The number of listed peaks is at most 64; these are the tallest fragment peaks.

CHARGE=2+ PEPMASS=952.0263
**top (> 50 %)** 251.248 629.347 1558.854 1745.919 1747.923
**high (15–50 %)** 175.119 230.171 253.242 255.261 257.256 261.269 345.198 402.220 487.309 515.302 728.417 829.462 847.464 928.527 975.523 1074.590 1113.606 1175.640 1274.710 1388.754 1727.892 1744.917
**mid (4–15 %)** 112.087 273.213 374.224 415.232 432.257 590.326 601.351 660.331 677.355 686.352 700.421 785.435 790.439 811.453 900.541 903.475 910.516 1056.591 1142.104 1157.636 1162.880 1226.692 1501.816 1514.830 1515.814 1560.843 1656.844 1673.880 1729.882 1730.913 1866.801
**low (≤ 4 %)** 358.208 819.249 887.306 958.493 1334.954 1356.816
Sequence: (+229.16)-DGLNVTVQGISGTGSLR
Confidence in the match: very high, 99%
Chemical formula: C77[13C]4H140N23[15N]O28; Matched intensity: 55%; Bonds covered: 13 of 16; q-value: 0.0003; Measured neutral mass: 1902.038 Da; Residues the ladder does not order: G12-T13, G14-L16
Identified fragments: 175.119 -> y1; 432.257 -> y4; 590.326 -> y6; 677.355 -> y7; 790.439 -> y8; 847.464 -> y9; 975.523 -> y10; 1074.590 -> y11; 1175.640 -> y12; 1274.710 -> y13; 1388.754 -> y14; 1558.854 -> y16; 345.198 -> b1; 402.220 -> b2; 515.302 -> b3; 629.347 -> b4; 728.417 -> b5; 829.462 -> b6; 928.527 -> b7; 1056.591 -> b8; 1113.606 -> b9; 1226.692 -> b10; 358.208 -> y3-NH3; 415.232 -> y4-NH3; 660.331 -> y7-NH3; 958.493 -> y10-NH3; 1157.636 -> y12-H2O; 811.453 -> b6-H2O; 910.516 -> b7-H2O; 374.224 -> a2; 487.309 -> a3; 601.351 -> a4; 700.421 -> a5; 900.541 -> a7; 112.087 -> immonium R-NH3; 230.171 -> cleaved tag

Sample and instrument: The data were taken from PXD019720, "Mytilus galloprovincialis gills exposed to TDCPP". The sample under study is from Mytilus galloprovincialis. Experimental condition: run type: fraction series; material: gills; mixed conditions: control, solvent control (acetone) and TDCPP 10 µg/L at 7 and 28 days; extract: high pH reversed-phase peptide fraction; fraction: fraction 5. The digest was prepared with trypsin. Recorded on LTQ Orbitrap Elite.